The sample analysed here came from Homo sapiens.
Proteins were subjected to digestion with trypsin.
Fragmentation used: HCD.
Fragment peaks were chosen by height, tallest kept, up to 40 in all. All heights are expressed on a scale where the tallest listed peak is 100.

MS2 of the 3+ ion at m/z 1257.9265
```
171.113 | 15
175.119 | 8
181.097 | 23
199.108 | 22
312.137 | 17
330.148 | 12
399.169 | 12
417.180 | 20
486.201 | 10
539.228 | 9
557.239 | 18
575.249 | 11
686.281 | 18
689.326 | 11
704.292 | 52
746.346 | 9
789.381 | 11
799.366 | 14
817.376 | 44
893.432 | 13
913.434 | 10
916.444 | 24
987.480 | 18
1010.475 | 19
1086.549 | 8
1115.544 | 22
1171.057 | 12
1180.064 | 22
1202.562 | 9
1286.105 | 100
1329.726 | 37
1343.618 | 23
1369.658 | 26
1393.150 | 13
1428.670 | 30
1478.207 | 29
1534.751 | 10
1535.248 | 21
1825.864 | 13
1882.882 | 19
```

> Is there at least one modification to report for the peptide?
None to report.

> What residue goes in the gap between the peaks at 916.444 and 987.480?
The spacing of 71.036 matches alanine (A), whose residue mass is 71.037.

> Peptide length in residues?
35 residues.

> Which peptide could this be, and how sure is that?
- PTMSSAEIVAVDPDEPIHGPPFDFSLESSTSEVQR | firm, 99%

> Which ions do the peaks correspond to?
y1 = 175.119, y8 = 893.432, y12 = 1369.658, y16 = 1825.864, y16 2+ = 913.434, y17 = 1882.882, y18 2+ = 1010.475, y20 2+ = 1115.544, y21 2+ = 1180.064, y23 2+ = 1286.105, y24 2+ = 1343.618, y25 2+ = 1393.150, y26 2+ = 1428.670, y27 2+ = 1478.207, y28 2+ = 1534.751, b2 = 199.108, b3 = 330.148, b4 = 417.180, b6 = 575.249, b7 = 704.292, b8 = 817.376, b9 = 916.444, b10 = 987.480, b11 = 1086.549, y7-NH3 = 789.381, y21-H2O 2+ = 1171.057, b2-H2O = 181.097, b3-H2O = 312.137, b4-H2O = 399.169, b5-H2O = 486.201, b6-H2O = 557.239, b7-H2O = 686.281, b8-H2O = 799.366, a2 = 171.113, int PDEPIH = 689.326, y28 2+ isotope = 1535.248

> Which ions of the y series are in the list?
y1, y8, y12, y16, y17, y18, y20, y21, y23, y24, y25, y26, y27 and y28.

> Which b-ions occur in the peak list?
b2, b3, b4, b6, b7, b8, b9, b10 and b11.